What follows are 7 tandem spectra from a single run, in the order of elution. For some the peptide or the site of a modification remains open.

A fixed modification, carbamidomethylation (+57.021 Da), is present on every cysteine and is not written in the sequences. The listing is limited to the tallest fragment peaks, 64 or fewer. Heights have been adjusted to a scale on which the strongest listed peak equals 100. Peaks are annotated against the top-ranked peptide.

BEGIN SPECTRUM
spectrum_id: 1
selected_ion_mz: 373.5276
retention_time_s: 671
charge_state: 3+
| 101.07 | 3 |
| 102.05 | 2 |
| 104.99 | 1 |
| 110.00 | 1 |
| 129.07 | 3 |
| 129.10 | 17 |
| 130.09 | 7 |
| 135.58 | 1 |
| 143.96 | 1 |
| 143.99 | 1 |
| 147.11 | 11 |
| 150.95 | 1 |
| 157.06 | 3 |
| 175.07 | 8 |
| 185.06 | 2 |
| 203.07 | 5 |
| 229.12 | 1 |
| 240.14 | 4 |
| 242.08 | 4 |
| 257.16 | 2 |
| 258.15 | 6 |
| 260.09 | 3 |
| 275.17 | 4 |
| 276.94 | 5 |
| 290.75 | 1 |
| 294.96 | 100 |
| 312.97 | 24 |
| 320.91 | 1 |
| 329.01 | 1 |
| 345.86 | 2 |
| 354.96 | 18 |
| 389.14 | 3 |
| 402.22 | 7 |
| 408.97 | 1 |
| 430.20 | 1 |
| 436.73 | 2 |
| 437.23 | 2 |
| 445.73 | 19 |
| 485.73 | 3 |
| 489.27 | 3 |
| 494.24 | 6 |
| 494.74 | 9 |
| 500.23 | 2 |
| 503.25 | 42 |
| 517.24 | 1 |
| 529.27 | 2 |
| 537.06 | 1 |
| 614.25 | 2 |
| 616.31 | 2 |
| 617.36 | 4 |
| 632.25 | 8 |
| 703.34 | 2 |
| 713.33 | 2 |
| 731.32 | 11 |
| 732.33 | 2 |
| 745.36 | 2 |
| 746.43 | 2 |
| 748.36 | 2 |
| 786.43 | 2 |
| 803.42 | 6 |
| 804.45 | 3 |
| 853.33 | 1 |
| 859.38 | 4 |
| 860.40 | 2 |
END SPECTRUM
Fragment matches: 147.11 y_1 +K, 275.17 y_2 +Q, 489.27 y_4 +DV, 617.36 y_5 +K, 803.42 y_7 +GE, 402.22 y_7^2+, 445.73 y_8^2+ +S, 503.25 y_9^2+ +N[Deamidated], 229.12 b_2 +LN[Deamidated], 129.10 y_1-18, 130.09 y_1-17, 258.15 y_2-17, 436.73 y_8-18^2+, 494.24 y_9-18^2+, 494.74 y_9-17^2+, 242.08 int N[Deamidated]SG-18, 260.09 int N[Deamidated]SG, 101.07 Q immonium, 102.05 E immonium
Interpretation: LN[Deamidated]SGEKDVQK
Match probability: 99%

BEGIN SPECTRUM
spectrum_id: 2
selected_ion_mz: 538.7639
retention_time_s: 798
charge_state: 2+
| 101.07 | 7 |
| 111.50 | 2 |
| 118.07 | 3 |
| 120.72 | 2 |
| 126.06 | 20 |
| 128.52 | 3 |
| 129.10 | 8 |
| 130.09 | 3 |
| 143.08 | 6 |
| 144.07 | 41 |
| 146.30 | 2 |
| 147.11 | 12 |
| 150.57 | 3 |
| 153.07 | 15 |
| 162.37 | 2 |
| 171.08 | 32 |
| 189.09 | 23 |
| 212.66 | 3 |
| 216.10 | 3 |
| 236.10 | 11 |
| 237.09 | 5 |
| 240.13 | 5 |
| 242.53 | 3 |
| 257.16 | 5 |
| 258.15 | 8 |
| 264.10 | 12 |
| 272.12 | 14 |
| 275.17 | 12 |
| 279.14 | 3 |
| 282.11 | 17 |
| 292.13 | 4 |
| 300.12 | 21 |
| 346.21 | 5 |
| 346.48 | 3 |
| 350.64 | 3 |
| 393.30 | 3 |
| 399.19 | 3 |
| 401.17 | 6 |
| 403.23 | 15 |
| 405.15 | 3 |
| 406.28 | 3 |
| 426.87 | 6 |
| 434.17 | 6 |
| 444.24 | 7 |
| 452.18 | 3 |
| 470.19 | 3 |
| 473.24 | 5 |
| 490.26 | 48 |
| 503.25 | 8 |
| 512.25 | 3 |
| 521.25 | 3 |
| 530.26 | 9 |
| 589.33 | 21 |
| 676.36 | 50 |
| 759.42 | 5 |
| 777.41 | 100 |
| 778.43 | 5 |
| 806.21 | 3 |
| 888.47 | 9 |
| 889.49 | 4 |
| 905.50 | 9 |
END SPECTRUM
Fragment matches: 147.11 y_1 +K, 275.17 y_2 +Q, 403.23 y_4 +GA, 490.26 y_5 +S, 589.33 y_6 +V, 676.36 y_7 +S, 777.41 y_8 +T, 300.12 b_2 +[Acetyl]-EQ, 129.10 y_1-18, 130.09 y_1-17, 258.15 y_2-17, 473.24 y_5-17, 444.24 y_9-18^2+, 282.11 b_2-18, 470.19 b_4-18, 144.07 a_1, 272.12 a_2, 530.26 prec-17^2+, 171.08 int TS-18, 189.09 int TS, 216.10 int SGA, 101.07 Q immonium
Interpretation: [Acetyl]-EQTSVSGAQK
Match probability: 99%

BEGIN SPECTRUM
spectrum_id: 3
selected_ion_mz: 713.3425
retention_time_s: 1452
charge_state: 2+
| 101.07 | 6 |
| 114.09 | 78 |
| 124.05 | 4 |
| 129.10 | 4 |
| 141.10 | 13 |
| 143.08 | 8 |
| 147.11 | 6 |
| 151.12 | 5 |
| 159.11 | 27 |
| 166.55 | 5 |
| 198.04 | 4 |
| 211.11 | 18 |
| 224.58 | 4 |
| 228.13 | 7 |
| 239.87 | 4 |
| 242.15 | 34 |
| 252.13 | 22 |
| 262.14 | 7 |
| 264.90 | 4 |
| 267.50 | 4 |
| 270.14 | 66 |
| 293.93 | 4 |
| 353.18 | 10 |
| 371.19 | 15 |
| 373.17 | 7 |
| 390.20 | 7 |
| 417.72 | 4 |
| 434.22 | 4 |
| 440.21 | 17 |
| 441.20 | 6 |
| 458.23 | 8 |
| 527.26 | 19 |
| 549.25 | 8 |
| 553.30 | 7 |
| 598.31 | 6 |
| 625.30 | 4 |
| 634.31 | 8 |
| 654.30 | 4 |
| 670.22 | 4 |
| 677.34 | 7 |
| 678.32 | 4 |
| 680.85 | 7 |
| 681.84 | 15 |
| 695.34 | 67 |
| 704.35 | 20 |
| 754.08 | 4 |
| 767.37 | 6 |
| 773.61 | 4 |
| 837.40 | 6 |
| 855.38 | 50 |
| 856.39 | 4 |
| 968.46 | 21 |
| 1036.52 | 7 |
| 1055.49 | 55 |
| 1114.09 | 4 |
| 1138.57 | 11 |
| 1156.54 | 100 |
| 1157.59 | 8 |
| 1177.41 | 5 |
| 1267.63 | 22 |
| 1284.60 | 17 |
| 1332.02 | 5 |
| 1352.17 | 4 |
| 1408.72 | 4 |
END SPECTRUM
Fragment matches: 147.11 y_1 +K, 262.14 y_2 +D, 390.20 y_3 +Q, 527.26 y_4 +H, 695.34 y_6 +PA, 855.38 y_7 +C, 968.46 y_8 +L, 1055.49 y_9 +S, 1156.54 y_10 +T, 1284.60 y_11 +Q, 270.14 b_2 +[Acetyl]-VQ, 371.19 b_3 +T, 458.23 b_4 +S, 129.10 y_1-18, 373.17 y_3-17, 677.34 y_6-18, 678.32 y_6-17, 252.13 b_2-18, 353.18 b_3-18, 440.21 b_4-18, 441.20 b_4-17, 553.30 b_5-18, 114.09 a_1, 242.15 a_2, 704.35 prec-18^2+, 101.07 Q immonium
Interpretation: [Acetyl]-VQTSLCPAHQDK
Match probability: 99%

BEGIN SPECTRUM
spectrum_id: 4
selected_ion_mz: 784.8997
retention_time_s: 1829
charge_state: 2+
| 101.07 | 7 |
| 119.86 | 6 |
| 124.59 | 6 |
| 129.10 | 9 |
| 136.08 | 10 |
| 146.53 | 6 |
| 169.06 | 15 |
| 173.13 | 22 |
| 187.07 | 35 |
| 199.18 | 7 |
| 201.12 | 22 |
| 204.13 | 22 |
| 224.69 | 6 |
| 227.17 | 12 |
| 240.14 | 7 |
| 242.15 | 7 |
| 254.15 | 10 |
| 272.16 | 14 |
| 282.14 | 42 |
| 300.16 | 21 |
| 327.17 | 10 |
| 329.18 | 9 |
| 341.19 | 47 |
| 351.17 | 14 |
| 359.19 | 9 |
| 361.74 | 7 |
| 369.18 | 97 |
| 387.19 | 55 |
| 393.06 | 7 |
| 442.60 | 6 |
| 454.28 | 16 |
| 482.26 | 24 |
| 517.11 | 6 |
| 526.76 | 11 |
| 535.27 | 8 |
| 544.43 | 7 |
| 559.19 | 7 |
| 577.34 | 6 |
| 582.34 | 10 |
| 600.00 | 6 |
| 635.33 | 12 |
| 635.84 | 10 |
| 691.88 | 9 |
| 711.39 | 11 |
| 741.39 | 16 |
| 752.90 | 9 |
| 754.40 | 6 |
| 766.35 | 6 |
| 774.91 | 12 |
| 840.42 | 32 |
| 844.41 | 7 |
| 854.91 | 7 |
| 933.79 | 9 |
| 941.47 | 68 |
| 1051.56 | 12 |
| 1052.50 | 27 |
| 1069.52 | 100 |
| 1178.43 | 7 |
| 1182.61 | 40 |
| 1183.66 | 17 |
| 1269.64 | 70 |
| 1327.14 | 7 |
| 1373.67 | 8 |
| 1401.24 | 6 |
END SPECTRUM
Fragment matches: 204.13 y_2 +GK, 341.19 y_3 +H, 454.28 y_4 +I, 582.34 y_5 +Q, 711.39 y_6 +E, 840.42 y_7 +E, 941.47 y_8 +T, 1069.52 y_9 +Q, 535.27 y_9^2+, 1182.61 y_10 +I, 1269.64 y_11 +S, 635.33 y_11^2+, 691.88 y_12^2+ +I, 187.07 b_2 +[Acetyl]-GS, 300.16 b_3 +I, 387.19 b_4 +S, 129.10 y_1-18, 1052.50 y_9-17, 526.76 y_9-17^2+, 169.06 b_2-18, 282.14 b_3-18, 369.18 b_4-18, 482.26 b_5-18, 272.16 a_3, 359.19 a_4, 173.13 int SI-28, 201.12 int SI, 242.15 int IQ, 329.18 int SIQ, 101.07 Q immonium
Interpretation: [Acetyl]-GSISIQTEEQIHGK
Match probability: 99%

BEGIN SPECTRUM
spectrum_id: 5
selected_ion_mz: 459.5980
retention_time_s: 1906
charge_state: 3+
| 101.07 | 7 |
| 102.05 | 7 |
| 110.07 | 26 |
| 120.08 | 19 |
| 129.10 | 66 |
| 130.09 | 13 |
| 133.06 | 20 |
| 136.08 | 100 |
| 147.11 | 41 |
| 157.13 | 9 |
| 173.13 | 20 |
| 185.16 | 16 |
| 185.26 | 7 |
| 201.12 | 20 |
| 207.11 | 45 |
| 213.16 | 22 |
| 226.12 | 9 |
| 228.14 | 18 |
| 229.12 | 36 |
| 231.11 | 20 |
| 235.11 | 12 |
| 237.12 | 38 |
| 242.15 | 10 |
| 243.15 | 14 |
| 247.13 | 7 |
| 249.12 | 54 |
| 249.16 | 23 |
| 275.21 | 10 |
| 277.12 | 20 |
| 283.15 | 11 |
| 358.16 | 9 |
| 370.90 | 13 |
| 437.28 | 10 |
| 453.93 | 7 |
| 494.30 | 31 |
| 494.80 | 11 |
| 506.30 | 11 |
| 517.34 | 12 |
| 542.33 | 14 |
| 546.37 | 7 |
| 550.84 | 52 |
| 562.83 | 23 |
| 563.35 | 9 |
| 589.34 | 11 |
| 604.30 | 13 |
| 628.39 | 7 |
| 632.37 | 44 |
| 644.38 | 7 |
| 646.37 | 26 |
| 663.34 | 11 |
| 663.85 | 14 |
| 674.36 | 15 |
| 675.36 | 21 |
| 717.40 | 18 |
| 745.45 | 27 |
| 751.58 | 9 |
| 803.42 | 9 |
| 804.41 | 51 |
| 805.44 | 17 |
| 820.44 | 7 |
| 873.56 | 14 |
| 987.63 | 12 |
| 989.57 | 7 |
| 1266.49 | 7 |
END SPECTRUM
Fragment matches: 147.11 y_1 +K, 275.21 y_2 +K, 517.34 y_4 +EL, 646.37 y_5 +E, 745.45 y_6 +V, 494.30 y_8^2+ +NK, 550.84 y_9^2+ +I, 632.37 y_10^2+ +Y, 277.12 b_2 +[Acetyl]-AY, 129.10 y_1-18, 130.09 y_1-17, 542.33 y_9-17^2+, 249.12 a_2, 453.93 prec-17^3+, 358.16 int VEE, 102.05 E immonium, 136.08 Y immonium
Interpretation: [Acetyl]-AYINKVEELKK
Match probability: 99%

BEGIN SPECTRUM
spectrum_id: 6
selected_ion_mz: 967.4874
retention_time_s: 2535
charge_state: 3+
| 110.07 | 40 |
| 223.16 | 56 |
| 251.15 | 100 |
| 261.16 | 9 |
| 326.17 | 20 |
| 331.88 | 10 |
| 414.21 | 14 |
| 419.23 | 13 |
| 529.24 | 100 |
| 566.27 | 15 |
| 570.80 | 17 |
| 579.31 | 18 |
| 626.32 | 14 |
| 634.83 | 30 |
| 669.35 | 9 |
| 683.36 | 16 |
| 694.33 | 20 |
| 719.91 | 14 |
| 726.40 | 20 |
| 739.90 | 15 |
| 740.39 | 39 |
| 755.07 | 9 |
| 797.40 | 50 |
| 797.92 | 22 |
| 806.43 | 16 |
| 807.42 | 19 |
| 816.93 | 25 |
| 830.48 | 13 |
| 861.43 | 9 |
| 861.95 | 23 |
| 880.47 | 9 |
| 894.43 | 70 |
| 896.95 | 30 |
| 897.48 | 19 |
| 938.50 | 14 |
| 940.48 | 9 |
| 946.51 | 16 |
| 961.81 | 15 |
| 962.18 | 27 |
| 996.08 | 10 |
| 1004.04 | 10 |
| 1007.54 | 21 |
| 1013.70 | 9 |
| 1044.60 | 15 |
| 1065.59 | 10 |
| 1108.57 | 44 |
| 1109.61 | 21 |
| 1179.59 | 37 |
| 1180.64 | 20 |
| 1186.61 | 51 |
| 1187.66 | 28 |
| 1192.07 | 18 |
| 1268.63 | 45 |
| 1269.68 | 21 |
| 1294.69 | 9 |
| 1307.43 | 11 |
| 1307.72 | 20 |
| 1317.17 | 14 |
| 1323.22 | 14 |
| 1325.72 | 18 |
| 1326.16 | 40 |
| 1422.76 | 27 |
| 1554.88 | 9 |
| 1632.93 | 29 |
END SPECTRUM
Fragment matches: 261.16 y_2 +NK, 419.23 y_4 +GT, 566.27 y_5 +M[Oxidation], 894.43 y_8 +SLQ, 1108.57 y_10 +TI, 1179.59 y_11 +A, 1186.61 y_22^2+, 251.15 b_2 +HL, 414.21 b_3 +Y, 529.24 b_4 +D, 570.80 b_10^2+, 1268.63 b_11 +Q, 634.83 b_11^2+, 797.40 b_14^2+ +PLD, 861.43 b_15^2+ +Q, 896.95 b_16^2+ +A, 1007.54 b_9-18, 223.16 a_2, 961.81 prec-17^3+, 326.17 int PLD, 626.32 int PLDQAT, 110.07 H immonium
Interpretation: HLYDPKLGTDQPLDQATISLQM[Oxidation]GTNK
Match probability: 90%

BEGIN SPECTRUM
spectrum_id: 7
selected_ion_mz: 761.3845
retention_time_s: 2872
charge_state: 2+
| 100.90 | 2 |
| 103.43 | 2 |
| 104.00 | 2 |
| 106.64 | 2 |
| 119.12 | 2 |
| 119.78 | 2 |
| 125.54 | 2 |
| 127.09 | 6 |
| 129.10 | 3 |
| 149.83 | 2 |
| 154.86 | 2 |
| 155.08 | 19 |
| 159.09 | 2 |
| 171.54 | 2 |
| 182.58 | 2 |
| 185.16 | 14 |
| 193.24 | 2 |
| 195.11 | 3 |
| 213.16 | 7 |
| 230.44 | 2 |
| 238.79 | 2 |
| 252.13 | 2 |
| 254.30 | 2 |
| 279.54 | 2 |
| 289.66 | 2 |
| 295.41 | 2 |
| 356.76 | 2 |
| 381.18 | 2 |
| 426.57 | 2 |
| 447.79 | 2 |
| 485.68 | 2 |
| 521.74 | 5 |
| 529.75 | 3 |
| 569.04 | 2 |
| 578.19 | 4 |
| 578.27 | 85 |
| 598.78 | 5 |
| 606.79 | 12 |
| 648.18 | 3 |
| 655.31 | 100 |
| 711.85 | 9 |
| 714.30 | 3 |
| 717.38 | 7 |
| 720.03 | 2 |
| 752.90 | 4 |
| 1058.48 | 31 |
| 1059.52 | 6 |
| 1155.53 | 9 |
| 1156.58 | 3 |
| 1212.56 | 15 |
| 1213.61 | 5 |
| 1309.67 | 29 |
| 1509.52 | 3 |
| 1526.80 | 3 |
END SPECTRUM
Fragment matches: 1309.67 y_11, 129.10 y_1-18
Interpretation: PDPGPAM[Oxidation]SFFRRK
Match probability: 60%

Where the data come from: The sample derives from Homo sapiens. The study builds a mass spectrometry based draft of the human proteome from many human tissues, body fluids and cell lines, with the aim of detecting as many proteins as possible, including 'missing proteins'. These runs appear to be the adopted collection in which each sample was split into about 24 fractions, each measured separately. Enzyme used for proteolysis: trypsin. Fragmentation type: HCD.